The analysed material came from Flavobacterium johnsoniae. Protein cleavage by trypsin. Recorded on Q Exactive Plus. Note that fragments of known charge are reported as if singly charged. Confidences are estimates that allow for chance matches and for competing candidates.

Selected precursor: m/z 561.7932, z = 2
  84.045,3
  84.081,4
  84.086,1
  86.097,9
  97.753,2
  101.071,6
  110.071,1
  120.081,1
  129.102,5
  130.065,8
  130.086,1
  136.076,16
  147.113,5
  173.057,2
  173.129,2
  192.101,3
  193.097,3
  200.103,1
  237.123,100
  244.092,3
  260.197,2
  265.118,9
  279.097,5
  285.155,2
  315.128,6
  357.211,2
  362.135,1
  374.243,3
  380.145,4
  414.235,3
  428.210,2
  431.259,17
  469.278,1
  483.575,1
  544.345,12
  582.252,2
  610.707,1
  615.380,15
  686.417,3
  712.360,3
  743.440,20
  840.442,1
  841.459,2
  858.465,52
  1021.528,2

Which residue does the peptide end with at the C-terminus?
Lysine (K).

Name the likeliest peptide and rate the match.
TYDGAAIGNLK
Reliability: 0.99
Also possible: none close

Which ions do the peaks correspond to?
147.113,y1
260.197,y2
374.243,y3
431.259,y4
544.345,y5
615.380,y6
686.417,y7
743.440,y8
858.465,y9
1021.528,y10
265.118,b2
380.145,b3
129.102,y1-H2O
130.086,y1-NH3
357.211,y3-NH3
414.235,y4-NH3
362.135,b3-H2O
237.123,a2
173.057,int DG
200.103,int GAA
244.092,int DGA
279.097,int YD
285.155,int IGN
315.128,int DGAA
84.081,immonium K-NH3
86.097,immonium L/I
136.076,immonium Y

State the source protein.
Lipoprotein (SAMN05444388_101765, A0A1M5H9Y4), residues 96 to 106.

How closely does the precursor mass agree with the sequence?
The calculated m/z is 561.7931, so the error is +0.1 ppm.

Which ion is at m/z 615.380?
The m/z 615.380 peak is y6, meaning the last 6 residues (AIGNLK), charge 1+.

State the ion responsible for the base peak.
The ion at m/z 237.123 is a2, corresponding to the first 2 residues (TY), charge 1+, minus CO.